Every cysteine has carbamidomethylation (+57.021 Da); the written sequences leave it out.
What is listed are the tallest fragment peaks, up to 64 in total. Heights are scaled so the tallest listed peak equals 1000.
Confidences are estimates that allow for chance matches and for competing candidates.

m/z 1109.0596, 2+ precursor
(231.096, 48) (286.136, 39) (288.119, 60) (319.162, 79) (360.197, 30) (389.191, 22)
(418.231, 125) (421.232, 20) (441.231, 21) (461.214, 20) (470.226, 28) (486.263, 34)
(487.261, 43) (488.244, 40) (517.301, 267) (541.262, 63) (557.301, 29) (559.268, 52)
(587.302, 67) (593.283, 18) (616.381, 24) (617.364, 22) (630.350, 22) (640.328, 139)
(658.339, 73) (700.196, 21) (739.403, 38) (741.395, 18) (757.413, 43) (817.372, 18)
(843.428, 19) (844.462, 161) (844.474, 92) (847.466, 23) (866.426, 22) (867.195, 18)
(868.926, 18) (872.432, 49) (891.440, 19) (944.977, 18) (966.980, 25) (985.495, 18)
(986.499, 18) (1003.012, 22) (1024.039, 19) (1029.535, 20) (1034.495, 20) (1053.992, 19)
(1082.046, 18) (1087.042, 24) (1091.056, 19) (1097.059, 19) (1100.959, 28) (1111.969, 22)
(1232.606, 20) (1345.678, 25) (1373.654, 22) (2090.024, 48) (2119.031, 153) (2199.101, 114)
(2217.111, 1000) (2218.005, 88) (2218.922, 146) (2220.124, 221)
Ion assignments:
- 319.162: y3
- 418.231: y4
- 517.301: y5
- 844.462: y8
- 1029.535: y10
- 1345.678: y13
- 866.426: y17²⁺
- 231.096: b2
- 288.119: b3
- 486.263: b5
- 587.302: b6
- 658.339: b7
- 757.413: b8
- 872.432: b9
- 1373.654: b14
- 985.495: y20-NH3²⁺
- 640.328: b7-H2O
- 739.403: b8-H2O
- 630.350: a7
- 2217.111: precursor
Call: TEGVVTAVDNTTGQPMVVVDGK - high
Modified residues: none
Molecular formula: C93H157N25O35S
Calculated monoisotopic mass: 2216.0995 Da
Precursor error: +2.3 ppm
Share of listed intensity explained: 57%
Bond coverage: 12 of 21
From protein: Basal-body rod modification protein FlgD (flgD, A0A0H3C6U8)
Location: 191-212
Neutral mass: 2216.105 Da
Order not shown by the fragments: T1-E2, N10-T12, G13-Q14, P15-V17, D20-K22

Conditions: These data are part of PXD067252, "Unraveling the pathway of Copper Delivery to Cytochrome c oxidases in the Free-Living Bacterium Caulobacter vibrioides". Sample from Caulobacter vibrioides NA1000. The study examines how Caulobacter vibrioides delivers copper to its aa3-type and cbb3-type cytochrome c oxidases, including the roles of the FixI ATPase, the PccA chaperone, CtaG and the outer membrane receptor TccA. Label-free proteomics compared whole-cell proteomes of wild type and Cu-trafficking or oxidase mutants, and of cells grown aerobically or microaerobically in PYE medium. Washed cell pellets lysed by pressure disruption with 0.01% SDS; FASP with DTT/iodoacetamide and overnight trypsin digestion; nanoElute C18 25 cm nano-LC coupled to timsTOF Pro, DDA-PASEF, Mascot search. The sample: strain: NA1000; material: whole cells. Proteins were cut into peptides with trypsin. Spectrometer: timsTOF Pro.